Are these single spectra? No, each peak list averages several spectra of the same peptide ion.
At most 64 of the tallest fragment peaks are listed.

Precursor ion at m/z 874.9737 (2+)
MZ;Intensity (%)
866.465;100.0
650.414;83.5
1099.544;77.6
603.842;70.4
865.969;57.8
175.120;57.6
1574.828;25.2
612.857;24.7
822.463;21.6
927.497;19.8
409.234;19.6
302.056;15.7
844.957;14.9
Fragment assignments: 175.120 (y1) | 409.234 (y3) | 650.414 (y5) | 822.463 (y7) | 603.842 (y10++) | 927.497 (b8) | 1099.544 (b10) | 1574.828 (b14) | 865.969 (p-H2O++) | 866.465 (p-NH3++)
Best hit: LISNDLRDGDKLPHR
Match confidence: fairly high, 90%
Not ruled out: none in contention
Modifications: none
Intensity explained: 91%
Bond coverage: 5 of 14
Source protein: UPF0098 protein YbhB (ybhB, P12994)
Organism: Escherichia coli

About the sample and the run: The specimen is from Escherichia coli. The fragments were produced by HCD.